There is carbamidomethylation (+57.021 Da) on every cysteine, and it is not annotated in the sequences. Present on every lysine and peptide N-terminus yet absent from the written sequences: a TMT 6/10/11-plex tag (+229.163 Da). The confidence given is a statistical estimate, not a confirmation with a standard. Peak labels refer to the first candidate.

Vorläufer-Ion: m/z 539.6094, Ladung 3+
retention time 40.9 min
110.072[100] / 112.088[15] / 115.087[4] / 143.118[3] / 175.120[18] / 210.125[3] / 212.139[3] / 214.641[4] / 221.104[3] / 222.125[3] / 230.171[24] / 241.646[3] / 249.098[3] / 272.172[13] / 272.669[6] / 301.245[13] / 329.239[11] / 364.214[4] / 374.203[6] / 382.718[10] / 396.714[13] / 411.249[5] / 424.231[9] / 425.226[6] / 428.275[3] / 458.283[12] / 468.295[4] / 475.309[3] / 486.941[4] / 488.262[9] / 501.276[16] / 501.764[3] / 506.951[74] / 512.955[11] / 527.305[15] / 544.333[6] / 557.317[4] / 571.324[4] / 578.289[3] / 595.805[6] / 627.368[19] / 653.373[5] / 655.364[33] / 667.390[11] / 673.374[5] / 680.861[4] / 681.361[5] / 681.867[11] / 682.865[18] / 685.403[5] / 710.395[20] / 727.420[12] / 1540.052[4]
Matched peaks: 110.072: immonium H, 112.088: immonium R-NH3, 175.120: y1, 214.641: y3²⁺, 230.171: tag ion, 272.172: y2, 301.245: a1, 329.239: b1, 364.214: y6²⁺, 396.714: b5-H3PO4²⁺, 411.249: y3-NH3, 424.231: y7-NH3²⁺, 425.226: b6-H3PO4²⁺, 428.275: y3, 458.283: b2, 488.262: y8-NH3²⁺, 506.951: precursor-H3PO4³⁺, 527.305: b3-H3PO4, 557.317: y4, 595.805: y10-H3PO4²⁺, 653.373: y5-NH3, 655.364: b4-H3PO4, 710.395: y6-NH3, 727.420: y6
Call: VES(ph)QHGIERPR
Conf.: 0.99
Theoretical neutral mass: 1615.8035 Da
Mass error: +1.8 ppm
Explained intensity: 70%
Bonds covered: 7 of 10
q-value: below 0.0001
Protein: Protein piccolo (Pclo, Q9QYX7)
Species: Mus musculus
Precursor neutral mass: 1615.806 Da
Residues whose order the peaks leave open: S3-H5, G6-I7

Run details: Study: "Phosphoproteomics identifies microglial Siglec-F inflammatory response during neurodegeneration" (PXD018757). Source organism: Mus musculus. Experimental condition: method: TMT labelled, phosphopeptide enrichment, LC-MS/MS. Enzyme: trypsin. Note that fragmentation was by HCD.